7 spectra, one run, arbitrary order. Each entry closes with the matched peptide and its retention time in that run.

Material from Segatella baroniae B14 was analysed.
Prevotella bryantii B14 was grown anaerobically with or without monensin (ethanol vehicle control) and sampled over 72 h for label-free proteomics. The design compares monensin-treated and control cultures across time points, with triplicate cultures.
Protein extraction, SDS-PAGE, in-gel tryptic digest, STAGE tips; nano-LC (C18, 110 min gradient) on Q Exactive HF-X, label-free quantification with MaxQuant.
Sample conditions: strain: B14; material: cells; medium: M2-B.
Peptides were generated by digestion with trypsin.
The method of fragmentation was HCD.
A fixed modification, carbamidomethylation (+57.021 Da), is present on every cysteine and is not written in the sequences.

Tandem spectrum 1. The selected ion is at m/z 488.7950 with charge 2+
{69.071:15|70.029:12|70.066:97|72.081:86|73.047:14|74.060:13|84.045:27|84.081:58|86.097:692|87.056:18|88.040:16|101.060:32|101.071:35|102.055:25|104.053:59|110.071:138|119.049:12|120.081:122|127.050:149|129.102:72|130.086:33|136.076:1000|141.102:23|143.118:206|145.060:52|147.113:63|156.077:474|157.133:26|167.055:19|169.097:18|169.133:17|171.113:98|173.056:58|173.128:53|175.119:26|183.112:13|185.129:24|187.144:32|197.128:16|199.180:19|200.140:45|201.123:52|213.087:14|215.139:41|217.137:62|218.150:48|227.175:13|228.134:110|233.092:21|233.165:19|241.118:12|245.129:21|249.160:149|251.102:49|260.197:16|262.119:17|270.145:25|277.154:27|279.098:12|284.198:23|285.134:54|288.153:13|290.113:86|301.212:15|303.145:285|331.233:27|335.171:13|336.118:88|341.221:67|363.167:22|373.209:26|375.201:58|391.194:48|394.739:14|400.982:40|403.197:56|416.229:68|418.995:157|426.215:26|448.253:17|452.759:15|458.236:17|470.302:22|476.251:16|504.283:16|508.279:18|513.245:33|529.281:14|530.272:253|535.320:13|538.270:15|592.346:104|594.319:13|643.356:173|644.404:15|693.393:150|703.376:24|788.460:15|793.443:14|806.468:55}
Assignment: GLLTGGFLAK, 0.99
Identified fragments: y(1) +K (147.11) | y(2) +A (218.15) | y(3) +L (331.23) | y(5) +GF (535.32) | y(6) +G (592.35) | y(7) +T (693.39) | b(2) +GL (171.11) | b(3) +L (284.20) | y(1)-H2O (129.10) | y(1)-NH3 (130.09) | y(2)-H2O (200.14) | y(2)-NH3 (201.12) | y(8)-H2O (788.46) | y(8)-H2O(2+) (394.74) | a(2) (143.12) | internal GGF (262.12) | internal TGGF (363.17) | internal GGFL (375.20) | imm T (74.06) | imm K-NH3 (84.08) | imm L/I (86.10) | imm F (120.08)
Eluted at 68.8 min

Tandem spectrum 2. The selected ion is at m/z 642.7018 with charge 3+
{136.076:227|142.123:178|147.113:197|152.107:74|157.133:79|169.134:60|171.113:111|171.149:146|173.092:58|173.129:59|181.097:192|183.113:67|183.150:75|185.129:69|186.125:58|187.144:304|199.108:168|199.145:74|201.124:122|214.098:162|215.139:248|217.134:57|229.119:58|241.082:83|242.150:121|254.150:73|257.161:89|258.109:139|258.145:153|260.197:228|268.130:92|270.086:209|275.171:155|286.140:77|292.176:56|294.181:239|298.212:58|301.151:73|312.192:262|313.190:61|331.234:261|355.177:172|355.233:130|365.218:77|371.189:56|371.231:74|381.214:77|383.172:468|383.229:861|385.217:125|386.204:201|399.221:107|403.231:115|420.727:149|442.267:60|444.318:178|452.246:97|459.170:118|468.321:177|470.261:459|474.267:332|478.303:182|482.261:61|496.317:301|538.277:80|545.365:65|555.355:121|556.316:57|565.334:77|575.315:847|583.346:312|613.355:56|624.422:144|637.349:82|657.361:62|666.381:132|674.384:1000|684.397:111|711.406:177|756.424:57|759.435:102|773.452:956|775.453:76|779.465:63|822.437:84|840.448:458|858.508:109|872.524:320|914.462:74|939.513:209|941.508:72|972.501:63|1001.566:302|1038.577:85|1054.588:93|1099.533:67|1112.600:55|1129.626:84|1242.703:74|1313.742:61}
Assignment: LTPTSLALQEVVVTAQQK, 0.99
Identified fragments: y(1) +K (147.11) | y(2) +Q (275.17) | y(3) +Q (403.23) | y(4) +A (474.27) | y(5) +T (575.32) | y(6) +V (674.38) | y(7) +V (773.45) | y(8) +V (872.52) | y(9) +E (1001.57) | y(10) +Q (1129.63) | y(11) +L (1242.70) | y(12) +A (1313.74) | b(2) +LT (215.14) | b(3) +P (312.19) | b(6) +TSL (613.36) | b(7) +A (684.40) | b(10) +LQE (1054.59) | y(2)-H2O (257.16) | y(2)-NH3 (258.15) | y(3)-H2O (385.22) | y(3)-NH3 (386.20) | y(6)-NH3 (657.36) | y(7)-NH3 (756.42) | y(10)-NH3 (1112.60) | y(10)-H2O(2+) (556.32) | b(3)-H2O (294.18) | b(5)-H2O (482.26) | b(7)-H2O (666.38) | b(8)-H2O (779.47) | a(2) (187.14) | internal PTS-H2O (268.13) | internal PTS (286.14) | internal LAL (298.21) | internal TAQ (301.15) | internal ALQ (313.19) | internal VVTA (371.23) | internal PTSL (399.22) | internal LQEV (470.26) | internal PTSLAL (583.35)
Eluted at 74.5 min

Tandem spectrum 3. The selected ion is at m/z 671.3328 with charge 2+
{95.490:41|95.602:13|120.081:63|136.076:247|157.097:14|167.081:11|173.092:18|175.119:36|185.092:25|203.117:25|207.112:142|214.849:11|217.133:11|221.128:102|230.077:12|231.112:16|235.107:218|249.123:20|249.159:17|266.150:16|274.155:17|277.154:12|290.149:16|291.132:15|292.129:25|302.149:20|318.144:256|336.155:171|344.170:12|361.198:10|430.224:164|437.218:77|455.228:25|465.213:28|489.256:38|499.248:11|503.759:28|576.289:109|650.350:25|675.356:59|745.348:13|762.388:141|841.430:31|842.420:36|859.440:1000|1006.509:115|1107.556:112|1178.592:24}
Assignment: YATFPSVSGAWR, 0.99
Identified fragments: y(1) +R (175.12) | y(2) +W (361.20) | y(4) +GA (489.26) | y(5) +S (576.29) | y(6) +V (675.36) | y(7) +S (762.39) | y(8) +P (859.44) | y(8)(2+) (430.22) | y(9) +F (1006.51) | y(9)(2+) (503.76) | y(10) +T (1107.56) | y(11) +A (1178.59) | b(2) +YA (235.11) | b(3) +T (336.16) | y(2)-NH3 (344.17) | y(8)-H2O (841.43) | y(8)-NH3 (842.42) | b(3)-H2O (318.14) | b(4)-H2O (465.21) | a(2) (207.11) | internal PS-CO (157.10) | internal PS-H2O (167.08) | internal AT (173.09) | internal PS (185.09) | internal TF-CO (221.13) | internal TF-H2O (231.11) | internal TF (249.12) | internal PSVSGA (499.25) | imm F (120.08) | imm Y (136.08)
Eluted at 65.6 min

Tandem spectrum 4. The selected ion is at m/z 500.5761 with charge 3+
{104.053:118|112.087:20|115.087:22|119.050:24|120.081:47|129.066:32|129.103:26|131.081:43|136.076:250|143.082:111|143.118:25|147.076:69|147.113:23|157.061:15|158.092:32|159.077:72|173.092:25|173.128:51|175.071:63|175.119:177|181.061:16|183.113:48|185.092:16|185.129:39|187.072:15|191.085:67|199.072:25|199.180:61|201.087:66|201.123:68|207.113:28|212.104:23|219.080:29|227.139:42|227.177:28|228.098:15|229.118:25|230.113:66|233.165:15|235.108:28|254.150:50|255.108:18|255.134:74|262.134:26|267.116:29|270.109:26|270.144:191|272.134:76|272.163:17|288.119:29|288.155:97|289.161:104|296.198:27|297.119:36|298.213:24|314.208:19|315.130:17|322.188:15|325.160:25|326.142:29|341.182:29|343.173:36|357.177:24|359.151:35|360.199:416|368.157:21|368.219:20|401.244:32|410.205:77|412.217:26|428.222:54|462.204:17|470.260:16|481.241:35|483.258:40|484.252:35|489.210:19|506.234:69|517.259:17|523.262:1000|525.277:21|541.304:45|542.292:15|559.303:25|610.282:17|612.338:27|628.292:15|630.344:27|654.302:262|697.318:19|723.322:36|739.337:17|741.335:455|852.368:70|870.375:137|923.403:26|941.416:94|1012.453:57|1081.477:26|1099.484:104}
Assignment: SSIISAAESMYANR, 0.99
Identified fragments: y(1) +R (175.12) | y(2) +N (289.16) | y(3) +A (360.20) | y(4) +Y (523.26) | y(4)(2+) (262.13) | y(5) +M (654.30) | y(6) +S (741.34) | y(7) +E (870.38) | y(8) +A (941.42) | y(9) +A (1012.45) | y(10) +S (1099.48) | b(2) +SS (175.07) | b(3) +I (288.16) | b(6) +ISA (559.30) | b(7) +A (630.34) | y(1)-NH3 (158.09) | y(2)-NH3 (272.13) | y(3)-NH3 (343.17) | y(4)-NH3 (506.23) | y(6)-H2O (723.32) | y(7)-H2O (852.37) | y(8)-H2O (923.40) | y(8)-H2O(2+) (462.20) | y(10)-H2O (1081.48) | b(2)-H2O (157.06) | b(3)-H2O (270.14) | b(5)-H2O (470.26) | b(7)-H2O (612.34) | a(2) (147.08) | internal AA-CO (115.09) | internal SA-CO (131.08) | internal AA (143.08) | internal SA (159.08) | internal AE-CO (173.09) | internal SI-CO (173.13) | internal SI-H2O (183.11) | internal SM-CO (191.09) | internal II-CO (199.18) | internal AE (201.09) | internal SI (201.12) | internal YA-CO (207.11) | internal SAA-H2O (212.10) | internal SM (219.08) | internal II (227.18) | internal SAA (230.11) | internal YA (235.11) | internal ISA-H2O (254.15) | internal AES-H2O (270.11) | internal ISA (272.16) | internal AES (288.12) | internal SII-H2O (296.20) | internal SII (314.21) | imm M (104.05) | imm R-NH3 (112.09) | imm Y (136.08)
Eluted at 69.0 min

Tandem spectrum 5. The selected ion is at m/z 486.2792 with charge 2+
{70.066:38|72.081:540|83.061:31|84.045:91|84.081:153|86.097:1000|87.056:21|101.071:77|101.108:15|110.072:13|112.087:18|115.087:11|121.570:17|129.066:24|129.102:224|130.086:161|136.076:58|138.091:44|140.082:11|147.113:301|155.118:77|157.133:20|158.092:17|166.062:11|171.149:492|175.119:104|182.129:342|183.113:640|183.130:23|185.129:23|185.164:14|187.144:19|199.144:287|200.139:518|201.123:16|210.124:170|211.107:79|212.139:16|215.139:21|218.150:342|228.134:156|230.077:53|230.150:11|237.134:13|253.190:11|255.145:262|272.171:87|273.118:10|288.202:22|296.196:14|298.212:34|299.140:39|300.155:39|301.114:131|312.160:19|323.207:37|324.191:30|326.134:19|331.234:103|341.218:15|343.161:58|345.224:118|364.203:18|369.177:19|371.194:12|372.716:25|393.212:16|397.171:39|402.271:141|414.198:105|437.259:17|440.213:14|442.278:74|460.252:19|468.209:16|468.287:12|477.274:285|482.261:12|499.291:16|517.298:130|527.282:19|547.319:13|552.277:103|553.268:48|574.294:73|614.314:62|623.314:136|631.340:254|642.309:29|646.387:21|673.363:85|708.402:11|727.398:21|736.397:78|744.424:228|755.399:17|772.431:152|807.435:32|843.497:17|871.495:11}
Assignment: QVLNDALAK, 0.99
Identified fragments: y(1) +K (147.11) | y(2) +A (218.15) | y(3) +L (331.23) | y(4) +A (402.27) | y(5) +D (517.30) | y(6) +N (631.34) | y(7) +L (744.42) | y(7)(2+) (372.72) | y(8) +V (843.50) | b(2) +QV (228.13) | b(3) +L (341.22) | y(1)-H2O (129.10) | y(1)-NH3 (130.09) | y(2)-NH3 (201.12) | y(5)-H2O (499.29) | y(6)-NH3 (614.31) | y(7)-NH3 (727.40) | y(7)-NH3(2+) (364.20) | b(2)-H2O (210.12) | b(2)-NH3 (211.11) | b(3)-H2O (323.21) | b(3)-NH3 (324.19) | b(5)-H2O (552.28) | b(6)-H2O (623.31) | b(7)-H2O (736.40) | b(8)-H2O (807.44) | a(1) (101.07) | a(2) (200.14) | p-H2O(2+) (477.27) | internal AL-CO (157.13) | internal AL (185.13) | internal ND (230.08) | internal DAL (300.16) | internal NDA (301.11) | internal LND (343.16) | internal DALA (371.19) | internal LNDA (414.20) | imm V (72.08) | imm Q-NH3 (84.05) | imm K-NH3 (84.08) | imm L/I (86.10) | imm N (87.06) | imm K (101.11)
Apparently also in the isolation window: VVVVNDGIR, 2+, precursor 485.79. Ions: y(1) (175.12) | b(2) (199.14) | y(2) (288.20) | b(3) (298.21) | y(3) (345.22) | y(4) (460.25) | y(5) (574.29) | y(6) (673.36) | y(7) (772.43) | y(8) (871.50)
Eluted at 43.7 min

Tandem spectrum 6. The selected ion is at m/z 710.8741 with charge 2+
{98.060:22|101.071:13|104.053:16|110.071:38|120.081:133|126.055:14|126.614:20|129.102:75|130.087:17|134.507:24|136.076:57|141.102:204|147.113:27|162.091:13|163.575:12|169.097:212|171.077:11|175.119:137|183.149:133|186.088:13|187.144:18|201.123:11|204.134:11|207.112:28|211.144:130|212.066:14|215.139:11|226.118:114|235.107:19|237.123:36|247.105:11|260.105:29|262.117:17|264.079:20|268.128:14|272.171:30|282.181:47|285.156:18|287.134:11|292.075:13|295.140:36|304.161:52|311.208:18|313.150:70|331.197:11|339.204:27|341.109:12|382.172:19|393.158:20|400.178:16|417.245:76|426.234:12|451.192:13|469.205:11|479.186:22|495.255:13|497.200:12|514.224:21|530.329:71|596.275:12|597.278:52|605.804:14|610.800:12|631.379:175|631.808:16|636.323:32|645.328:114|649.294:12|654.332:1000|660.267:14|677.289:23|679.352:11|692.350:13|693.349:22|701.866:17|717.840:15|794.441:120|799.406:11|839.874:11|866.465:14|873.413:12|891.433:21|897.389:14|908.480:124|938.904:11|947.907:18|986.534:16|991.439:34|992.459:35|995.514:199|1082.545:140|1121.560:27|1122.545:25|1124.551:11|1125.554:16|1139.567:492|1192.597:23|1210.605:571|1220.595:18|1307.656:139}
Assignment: IPAGSSNYTLLER, 0.99
Identified fragments: y(1) +R (175.12) | y(2) +E (304.16) | y(3) +L (417.25) | y(4) +L (530.33) | y(5) +T (631.38) | y(6) +Y (794.44) | y(7) +N (908.48) | y(8) +S (995.51) | y(9) +S (1082.55) | y(10) +G (1139.57) | y(11) +A (1210.61) | y(11)(2+) (605.80) | y(12) +P (1307.66) | y(12)(2+) (654.33) | b(2) +IP (211.14) | b(3) +A (282.18) | b(4) +G (339.20) | b(5) +S (426.23) | y(2)-NH3 (287.13) | y(10)-H2O (1121.56) | y(10)-NH3 (1122.55) | y(11)-H2O (1192.60) | y(12)-H2O(2+) (645.33) | b(6)-H2O (495.26) | b(9)-H2O (873.41) | a(2) (183.15) | a(4) (311.21) | p-H2O(2+) (701.87) | internal PA-CO (141.10) | internal PA (169.10) | internal TL-CO (187.14) | internal TL (215.14) | internal PAG (226.12) | internal PAGS (313.15) | internal PAGSSN (514.22) | imm Y (136.08)
Eluted at 55.1 min

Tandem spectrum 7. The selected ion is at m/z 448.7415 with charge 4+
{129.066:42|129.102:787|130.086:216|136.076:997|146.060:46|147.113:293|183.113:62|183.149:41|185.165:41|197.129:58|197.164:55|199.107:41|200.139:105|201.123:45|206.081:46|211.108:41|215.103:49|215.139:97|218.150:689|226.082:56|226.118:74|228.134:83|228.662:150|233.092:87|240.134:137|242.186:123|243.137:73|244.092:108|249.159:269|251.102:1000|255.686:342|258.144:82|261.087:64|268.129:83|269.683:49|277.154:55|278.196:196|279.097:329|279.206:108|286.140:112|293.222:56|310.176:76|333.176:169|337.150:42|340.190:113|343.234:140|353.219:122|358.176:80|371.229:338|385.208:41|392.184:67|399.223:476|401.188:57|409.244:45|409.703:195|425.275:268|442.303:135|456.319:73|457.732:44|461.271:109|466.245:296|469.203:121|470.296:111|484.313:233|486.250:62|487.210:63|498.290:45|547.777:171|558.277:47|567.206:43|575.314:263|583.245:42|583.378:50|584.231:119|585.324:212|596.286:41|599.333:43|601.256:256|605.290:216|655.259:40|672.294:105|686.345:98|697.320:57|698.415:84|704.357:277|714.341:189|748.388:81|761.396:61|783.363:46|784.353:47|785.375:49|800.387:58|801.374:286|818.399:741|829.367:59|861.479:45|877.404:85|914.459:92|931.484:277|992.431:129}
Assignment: IKELVDYLNENKDAK, 0.99
Identified fragments: y(1) +K (147.11) | y(2) +A (218.15) | y(3) +D (333.18) | y(4) +K (461.27) | y(5) +N (575.31) | y(6) +E (704.36) | y(7) +N (818.40) | y(7)(2+) (409.70) | y(8) +L (931.48) | y(8)(2+) (466.25) | y(9)(2+) +Y (547.78) | y(10)(2+) +D (605.29) | b(2) +IK (242.19) | b(3) +E (371.23) | b(4) +L (484.31) | b(5) +V (583.38) | b(7) +DY (861.48) | y(1)-H2O (129.10) | y(1)-NH3 (130.09) | y(2)-H2O (200.14) | y(2)-NH3 (201.12) | y(6)-H2O (686.35) | y(7)-H2O (800.39) | y(7)-NH3 (801.37) | y(7)-NH3(2+) (401.19) | y(8)-NH3 (914.46) | y(8)-NH3(2+) (457.73) | y(10)-H2O(2+) (596.29) | b(3)-H2O (353.22) | a(3) (343.23) | a(4) (456.32) | internal VD (215.10) | internal NE-H2O (226.08) | internal LN (228.13) | internal KE-H2O (240.13) | internal NE (244.09) | internal YL-CO (249.16) | internal DY-CO (251.10) | internal KE (258.14) | internal YL (277.15) | internal DY (279.10) | internal DYL (392.18) | internal KELV (470.30) | imm Y (136.08)
Eluted at 54.6 min